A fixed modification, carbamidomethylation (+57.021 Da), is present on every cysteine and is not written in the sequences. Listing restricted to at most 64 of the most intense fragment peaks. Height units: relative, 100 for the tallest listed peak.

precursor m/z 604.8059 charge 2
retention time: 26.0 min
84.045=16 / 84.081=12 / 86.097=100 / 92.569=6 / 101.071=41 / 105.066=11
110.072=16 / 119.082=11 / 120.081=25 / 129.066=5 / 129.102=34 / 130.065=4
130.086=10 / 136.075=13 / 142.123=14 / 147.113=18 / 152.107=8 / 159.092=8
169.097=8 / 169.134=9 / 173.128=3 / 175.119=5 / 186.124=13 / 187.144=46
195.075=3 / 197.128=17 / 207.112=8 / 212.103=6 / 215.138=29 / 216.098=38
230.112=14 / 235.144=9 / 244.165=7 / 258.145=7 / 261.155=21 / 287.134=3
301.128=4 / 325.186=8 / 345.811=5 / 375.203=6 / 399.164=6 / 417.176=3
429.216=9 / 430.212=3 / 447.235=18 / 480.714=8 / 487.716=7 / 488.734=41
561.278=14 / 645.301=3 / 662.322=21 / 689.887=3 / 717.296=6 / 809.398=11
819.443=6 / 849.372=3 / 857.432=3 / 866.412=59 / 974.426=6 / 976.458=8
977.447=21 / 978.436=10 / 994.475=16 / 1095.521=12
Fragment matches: 86.097 imm(L/I); 866.412 y7; 187.144 a2; 101.071 imm(Q); 488.734 y8-H2O++; 216.098 TN internal; 129.102 y1-H2O; 215.138 b2; 120.081 imm(F); 261.155 y2; 662.322 y5; 977.447 y8-NH3; 147.113 y1; 447.235 y3; 197.128 b2-H2O; 84.045 imm(Q-NH3); 994.475 y8; 561.278 y4; 230.112 TQ internal; 1095.521 y9; 84.081 imm(K-NH3); 809.398 y6; 130.086 y1-NH3; 325.186 b3-H2O; 159.092 imm(W); 976.458 y8-H2O; 212.103 TQ-H2O internal; 301.128 NW internal; 645.301 y5-NH3; 430.212 y3-NH3; 287.134 TQG internal
Suggested sequence: LTQGFTNWNK
How sure: 0.99
Other contenders: none in contention
Modifications: none
Molecular formula: C55H81N15O16
Calculated monoisotopic mass: 1207.5986 Da
Bond coverage: 9 of 9
Taxon: Homo sapiens
Observed mass: 1207.597 Da
Residues the ladder does not order: none

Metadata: Sample organism: Homo sapiens. Recorded for this sample: run type: fraction series; strain: Hep3B; material: cells; health: hepatocellular carcinoma; method: Q Exactive, data-dependent LC-MS/MS; fraction: fraction 13. Fragmentation was carried out by HCD.